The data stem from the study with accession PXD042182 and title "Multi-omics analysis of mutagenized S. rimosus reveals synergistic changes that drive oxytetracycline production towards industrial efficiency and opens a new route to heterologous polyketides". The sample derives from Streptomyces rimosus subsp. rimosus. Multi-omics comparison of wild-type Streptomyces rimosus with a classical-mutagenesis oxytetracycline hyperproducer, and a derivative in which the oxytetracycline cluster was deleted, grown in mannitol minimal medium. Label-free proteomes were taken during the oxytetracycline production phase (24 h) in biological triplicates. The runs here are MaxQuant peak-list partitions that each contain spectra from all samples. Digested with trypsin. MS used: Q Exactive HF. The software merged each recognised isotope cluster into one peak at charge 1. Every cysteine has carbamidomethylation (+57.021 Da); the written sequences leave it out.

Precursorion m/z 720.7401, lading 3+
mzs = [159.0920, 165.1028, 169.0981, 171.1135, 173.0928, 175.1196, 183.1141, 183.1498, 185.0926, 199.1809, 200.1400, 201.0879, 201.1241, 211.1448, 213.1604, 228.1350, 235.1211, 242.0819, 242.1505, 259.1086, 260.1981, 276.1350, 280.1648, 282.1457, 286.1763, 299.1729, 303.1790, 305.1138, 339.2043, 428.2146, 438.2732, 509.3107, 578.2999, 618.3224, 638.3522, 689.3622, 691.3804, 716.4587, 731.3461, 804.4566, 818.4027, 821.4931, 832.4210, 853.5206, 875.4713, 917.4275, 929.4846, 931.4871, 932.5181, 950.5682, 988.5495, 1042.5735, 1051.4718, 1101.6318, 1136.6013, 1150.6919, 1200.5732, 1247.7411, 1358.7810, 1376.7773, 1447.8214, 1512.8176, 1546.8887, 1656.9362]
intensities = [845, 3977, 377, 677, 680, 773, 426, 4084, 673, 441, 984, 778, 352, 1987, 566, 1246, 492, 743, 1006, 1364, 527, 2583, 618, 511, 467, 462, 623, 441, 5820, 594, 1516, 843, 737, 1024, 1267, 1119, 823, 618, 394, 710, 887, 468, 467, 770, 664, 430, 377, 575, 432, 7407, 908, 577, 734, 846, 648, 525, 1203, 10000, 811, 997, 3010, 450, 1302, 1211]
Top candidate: FQPIQVAEPSLPHTIEILK (prob. 99%)
PTMs: none
Mass error: -0.3 ppm
Intensity explained: 54%
Bonds covered: 10 of 18
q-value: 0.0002
Species: Streptomyces rimosus
Observed mass: 2159.198 Da
Residues whose order the peaks leave open: F1-Q2, P3-Q5, S10-L11, T14-I17, L18-K19
Matched peaks:
260.1981,y2
716.4587,y6
853.5206,y7
950.5682,y8
1150.6919,y10
1247.7411,y11
1376.7773,y12
1447.8214,y13
1546.8887,y14
276.1350,b2
1358.7810,y12-18
1656.9362,y15-18
259.1086,b2-17
299.1729,internal QVA
339.2043,internal QPI
428.2146,internal QVAE
438.2732,internal PIQV
509.3107,internal PIQVA
578.2999,internal PHTIE
638.3522,internal PIQVAE
691.3804,internal PHTIEI